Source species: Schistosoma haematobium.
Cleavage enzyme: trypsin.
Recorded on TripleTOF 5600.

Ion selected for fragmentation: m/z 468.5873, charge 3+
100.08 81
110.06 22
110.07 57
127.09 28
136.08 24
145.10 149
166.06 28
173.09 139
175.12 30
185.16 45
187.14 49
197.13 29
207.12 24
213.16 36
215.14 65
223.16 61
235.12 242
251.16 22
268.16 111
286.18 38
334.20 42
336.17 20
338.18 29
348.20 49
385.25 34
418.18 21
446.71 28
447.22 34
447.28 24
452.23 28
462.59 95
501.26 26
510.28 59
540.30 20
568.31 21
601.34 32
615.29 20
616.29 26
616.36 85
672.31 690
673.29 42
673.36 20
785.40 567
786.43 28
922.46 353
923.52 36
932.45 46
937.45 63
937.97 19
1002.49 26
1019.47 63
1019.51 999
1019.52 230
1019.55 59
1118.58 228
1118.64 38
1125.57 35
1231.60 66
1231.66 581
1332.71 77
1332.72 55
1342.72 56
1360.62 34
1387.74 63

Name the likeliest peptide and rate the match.
#1 ATLVPHIGYNYR	0.99

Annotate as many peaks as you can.
175.12 y1 | 338.18 y2 | 452.23 y3 | 615.29 y4 | 672.31 y5 | 785.40 y6 | 922.46 y7 | 1019.51 y8 | 1118.58 y9 | 1231.66 y10 | 1332.71 y11 | 173.09 b2 | 286.18 b3 | 385.25 b4 | 1002.49 y8-NH3 | 268.16 b3-H2O | 462.59 parent-H2O^3+ | 185.16 internal-LV-CO | 187.14 internal-TL-CO | 197.13 internal-VP | 213.16 internal-LV | 215.14 internal-TL | 235.12 internal-PH | 348.20 internal-PHI | 447.28 internal-LVPH | 110.07 imm. H | 136.08 imm. Y